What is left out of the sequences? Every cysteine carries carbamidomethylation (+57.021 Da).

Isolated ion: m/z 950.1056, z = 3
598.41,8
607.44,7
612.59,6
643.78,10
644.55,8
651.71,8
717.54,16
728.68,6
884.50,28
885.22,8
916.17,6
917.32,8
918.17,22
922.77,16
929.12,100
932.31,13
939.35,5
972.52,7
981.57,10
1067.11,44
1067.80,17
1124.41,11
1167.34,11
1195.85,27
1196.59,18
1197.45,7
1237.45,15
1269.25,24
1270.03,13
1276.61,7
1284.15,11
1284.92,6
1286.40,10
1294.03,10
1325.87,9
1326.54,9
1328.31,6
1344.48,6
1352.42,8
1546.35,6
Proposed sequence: TPIM(ox)GSIGDQQSALFGNM(ox)CFEKGEAK
Estimated confidence: 0.90
PTMs: oxidation on M4 and oxidation on M18
Monoisotopic mass: 2847.2878 Da
Precursor mass error: +2.5 ppm
Intensity explained: 34%
Cleavages seen: 9 of 25
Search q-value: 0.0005
Protein's organism: Trypanosoma brucei
Labelled peaks:
643.78  y11^2+
651.71  b13^2+
717.54  y12^2+
884.50  y24^3+
917.32  y16^2+
1067.11  y19^2+
1167.34  y21^2+
1195.85  y22^2+
1269.25  y23^2+
1286.40  y11
1325.87  y24^2+

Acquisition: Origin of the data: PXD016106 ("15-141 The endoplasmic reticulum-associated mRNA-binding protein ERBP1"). Sampled organism(s): Trypanosoma brucei. Enzyme used for proteolysis: trypsin. Instrument and fragmentation method: LTQ Orbitrap, CID. Fragments were measured at unit resolution, so match them within 0.5 m/z.